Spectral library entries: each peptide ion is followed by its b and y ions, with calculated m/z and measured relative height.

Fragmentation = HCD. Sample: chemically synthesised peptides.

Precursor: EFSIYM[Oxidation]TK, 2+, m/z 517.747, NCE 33
{147.113, 7%} "y1" | {248.160, 23%} "y2" | {277.118, 6%} "b2" | {279.633, 1%} "y4(2+)" | {336.175, 2%} "y5(2+)" | {364.150, 2%} "b3" | {379.691, 1%} "y6(2+)" | {395.196, 26%} "y3"
{453.225, 1%} "y7(2+)" | {558.259, 100%} "y4" | {671.343, 18%} "y5" | {758.375, 43%} "y6" | {905.444, 2%} "y7"

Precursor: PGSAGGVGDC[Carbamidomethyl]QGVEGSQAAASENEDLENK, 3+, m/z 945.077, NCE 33
{147.113, 15%} "y1" | {155.081, 6%} "b2" | {242.114, 17%} "b3" | {261.156, 41%} "y2" | {313.151, 14%} "b4" | {390.198, 24%} "y3" | {427.194, 9%} "b6" | {503.282, 21%} "y4"
{526.262, 61%} "b7" | {618.309, 19%} "y5" | {698.310, 33%} "b9" | {747.352, 17%} "y6" | {858.341, 20%} "b10" | {861.395, 37%} "y7" | {986.400, 21%} "b11" | {990.437, 28%} "y8"
{1043.421, 46%} "b12" | {1077.469, 100%} "y9" | {1142.490, 62%} "b13" | {1148.507, 83%} "y10" | {1219.544, 79%} "y11" | {1271.532, 37%} "b14" | {1290.581, 33%} "y12" | {1415.586, 13%} "b16"

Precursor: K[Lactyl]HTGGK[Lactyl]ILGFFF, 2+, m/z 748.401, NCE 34
{166.086, 41%} "y1" | {313.155, 100%} "y2" | {338.182, 45%} "b2" | {377.198, 27%} "b6(2+)" | {753.389, 99%} "b6" | {866.473, 84%} "b7" | {979.557, 43%} "b8" | {1036.579, 96%} "b9"
{1183.647, 65%} "b10"

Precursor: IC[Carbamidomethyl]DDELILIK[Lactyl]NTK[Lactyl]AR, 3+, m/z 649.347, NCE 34
{175.119, 36%} "y1" | {246.156, 13%} "y2" | {431.243, 7%} "y6(2+)" | {446.272, 19%} "y3" | {487.785, 4%} "y7(2+)" | {547.320, 26%} "y4" | {661.363, 100%} "y5" | {861.479, 94%} "y6"
{974.563, 66%} "y7" | {1087.647, 33%} "y8" | {1200.731, 3%} "y9"

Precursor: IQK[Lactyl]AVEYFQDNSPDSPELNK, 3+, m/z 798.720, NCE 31
{131.081, 2%} "y2(2+)" | {147.113, 43%} "y1" | {242.150, 42%} "b2" | {261.156, 52%} "y2" | {344.187, 10%} "y6(2+)" | {374.240, 16%} "y3" | {401.701, 3%} "y7(2+)" | {442.266, 62%} "b3"
{450.227, 40%} "y8(2+)" | {493.743, 7%} "y9(2+)" | {503.282, 9%} "y4" | {513.303, 27%} "b4" | {526.277, 8%} "b8(2+)" | {590.306, 9%} "b9(2+)" | {600.335, 80%} "y5" | {612.372, 34%} "b5"
{672.307, 2%} "y12(2+)" | {687.367, 39%} "y6" | {741.414, 46%} "b6" | {748.357, 2%} "b12(2+)" | {802.394, 22%} "y7" | {899.447, 100%} "y8" | {904.477, 30%} "b7" | {986.479, 42%} "y9"
{1010.960, 3%} "b17(2+)" | {1051.546, 8%} "b8" | {1100.522, 17%} "y10" | {1124.524, 18%} "b19(2+)" | {1179.604, 2%} "b9" | {1215.549, 18%} "y11" | {1343.607, 8%} "y12" | {1408.674, 1%} "b11"
{1490.676, 1%} "y13"

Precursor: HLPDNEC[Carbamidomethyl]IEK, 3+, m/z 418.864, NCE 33
{147.113, 50%} "y1" | {251.150, 100%} "b2" | {276.155, 22%} "y2" | {389.239, 12%} "y3" | {463.230, 13%} "b4" | {549.270, 16%} "y4" | {559.263, 3%} "y9(2+)" | {577.273, 8%} "b5"
{706.315, 4%} "b6"

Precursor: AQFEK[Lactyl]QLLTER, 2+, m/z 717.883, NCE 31
{175.119, 61%} "y1" | {200.103, 100%} "b2" | {304.162, 15%} "y2" | {347.171, 11%} "b3" | {405.209, 40%} "y3" | {476.214, 4%} "b4" | {480.280, 4%} "y7(2+)" | {518.293, 25%} "y4"
{618.335, 5%} "y9(2+)" | {631.377, 33%} "y5" | {682.364, 4%} "y10(2+)" | {759.436, 43%} "y6" | {804.389, 1%} "b6" | {917.473, 3%} "b7" | {959.552, 42%} "y7" | {1030.557, 2%} "b8"
{1088.595, 31%} "y8" | {1235.663, 74%} "y9"

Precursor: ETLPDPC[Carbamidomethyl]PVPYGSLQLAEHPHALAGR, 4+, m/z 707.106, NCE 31
{175.119, 11%} "y1" | {231.098, 10%} "b2" | {232.140, 8%} "y2" | {303.178, 7%} "y3" | {344.182, 8%} "b3" | {361.209, 7%} "y7(2+)" | {391.216, 2%} "y11(3+)" | {416.262, 7%} "y4"
{429.738, 6%} "y8(2+)" | {487.299, 8%} "y5" | {494.260, 1%} "y9(2+)" | {529.778, 8%} "y10(2+)" | {556.261, 9%} "b5" | {586.320, 8%} "y11(2+)" | {606.320, 19%} "y17(3+)" | {624.358, 6%} "y6"
{650.349, 8%} "y12(2+)" | {653.314, 2%} "b6" | {721.410, 29%} "y7" | {750.408, 5%} "y14(2+)" | {757.388, 2%} "y21(3+)" | {778.918, 28%} "y15(2+)" | {813.345, 22%} "b7" | {858.469, 13%} "y8"
{860.450, 12%} "y16(2+)" | {865.776, 2%} "y24(3+)" | {908.976, 100%} "y17(2+)" | {910.398, 1%} "b8" | {958.510, 1%} "y18(2+)" | {987.512, 6%} "y9" | {1007.037, 11%} "y19(2+)" | {1009.466, 5%} "b9"
{1058.549, 9%} "y10" | {1087.052, 2%} "y20(2+)" | {1101.530, 6%} "b20(2+)" | {1106.519, 1%} "b10" | {1135.579, 1%} "y21(2+)" | {1171.633, 13%} "y11" | {1299.692, 1%} "y12" | {1412.776, 1%} "y13"

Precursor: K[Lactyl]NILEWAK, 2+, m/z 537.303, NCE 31
{147.113, 100%} "y1" | {218.150, 30%} "y2" | {267.140, 2%} "y4(2+)" | {315.166, 63%} "b2" | {380.224, 8%} "y6(2+)" | {404.229, 29%} "y3" | {428.250, 21%} "b3" | {464.250, 2%} "b7(2+)"
{533.272, 24%} "y4" | {541.334, 16%} "b4" | {646.356, 29%} "y5" | {670.377, 2%} "b5" | {759.440, 32%} "y6" | {856.456, 3%} "b6" | {873.483, 17%} "y7" | {927.493, 2%} "b7"

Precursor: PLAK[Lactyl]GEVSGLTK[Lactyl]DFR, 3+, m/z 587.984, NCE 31
{175.119, 96%} "y1" | {211.144, 23%} "b2" | {219.111, 58%} "y3(2+)" | {241.652, 4%} "b4(2+)" | {282.181, 5%} "b3" | {322.187, 51%} "y2" | {334.684, 17%} "b6(2+)" | {369.693, 40%} "y5(2+)"
{384.219, 26%} "b7(2+)" | {426.235, 14%} "y6(2+)" | {437.214, 23%} "y3" | {456.245, 20%} "b9(2+)" | {482.297, 16%} "b4" | {512.787, 2%} "b10(2+)" | {547.796, 7%} "y9(2+)" | {637.330, 58%} "y4"
{663.369, 8%} "b12(2+)" | {668.361, 77%} "b6" | {738.378, 100%} "y5" | {740.886, 2%} "y12(2+)" | {767.430, 20%} "b7" | {794.417, 36%} "b14(2+)" | {851.462, 8%} "y6" | {908.484, 36%} "y7"
{911.483, 26%} "b9" | {995.516, 30%} "y8" | {1280.648, 1%} "y11"

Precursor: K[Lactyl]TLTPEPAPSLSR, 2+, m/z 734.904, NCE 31
{175.119, 32%} "y1" | {302.171, 48%} "b2" | {364.208, 1%} "y7(2+)" | {415.255, 20%} "b3" | {428.730, 3%} "y8(2+)" | {477.256, 7%} "y9(2+)" | {504.274, 2%} "b9(2+)" | {516.303, 16%} "b4"
{559.320, 21%} "y5" | {604.332, 2%} "b11(2+)" | {613.356, 4%} "b5" | {727.410, 41%} "y7" | {742.398, 2%} "b6" | {856.452, 16%} "y8" | {953.505, 100%} "y9" | {1054.553, 29%} "y10"
{1167.637, 12%} "y11"

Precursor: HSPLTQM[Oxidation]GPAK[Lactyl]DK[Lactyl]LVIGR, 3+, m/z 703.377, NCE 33
{175.119, 43%} "y1" | {225.098, 34%} "b2" | {232.140, 63%} "y2" | {332.674, 3%} "b6(2+)" | {345.224, 59%} "y3" | {406.192, 8%} "b7(2+)" | {434.703, 6%} "b8(2+)" | {435.235, 17%} "b4"
{444.293, 46%} "y4" | {483.229, 3%} "b9(2+)" | {536.283, 7%} "b5" | {557.377, 42%} "y5" | {620.867, 21%} "y10(2+)" | {649.377, 3%} "y11(2+)" | {664.341, 26%} "b6" | {757.493, 42%} "y6"
{776.377, 4%} "b13(2+)" | {811.377, 12%} "b7" | {868.398, 25%} "b8" | {872.520, 100%} "y7" | {1036.488, 14%} "b10" | {1072.636, 48%} "y8" | {1143.673, 20%} "y9" | {1236.604, 6%} "b11"
{1240.726, 27%} "y10" | {1297.747, 36%} "y11" | {1351.631, 10%} "b12"

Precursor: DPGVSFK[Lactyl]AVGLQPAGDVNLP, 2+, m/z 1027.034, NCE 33
{116.071, 31%} "y1" | {213.087, 26%} "b2" | {229.155, 24%} "y2" | {270.108, 66%} "b3" | {369.177, 31%} "b4" | {456.209, 23%} "b5" | {603.277, 24%} "b6" | {782.404, 18%} "y8"
{803.393, 80%} "b7" | {874.430, 84%} "b8" | {973.499, 100%} "b9" | {1030.520, 39%} "b10" | {1143.604, 43%} "b11" | {1271.663, 50%} "b12"

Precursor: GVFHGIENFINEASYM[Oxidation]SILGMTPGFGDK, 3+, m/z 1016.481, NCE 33
{147.113, 15%} "y1" | {157.097, 13%} "b2" | {262.140, 5%} "y2" | {319.161, 9%} "y3" | {466.230, 6%} "y4" | {523.251, 10%} "y5" | {611.330, 13%} "b6" | {620.304, 100%} "y6"
{679.330, 10%} "b12(2+)" | {721.352, 27%} "y7" | {839.897, 12%} "b15(2+)" | {852.392, 10%} "y8" | {854.416, 16%} "b8" | {909.413, 39%} "y9" | {910.416, 8%} "y17(2+)" | {1001.484, 23%} "b9"
{1022.498, 37%} "y10" | {1114.568, 19%} "b10" | {1222.614, 8%} "y12" | {1228.611, 7%} "b11" | {1357.654, 10%} "b12" | {1428.691, 11%} "b13" | {1515.723, 7%} "b14"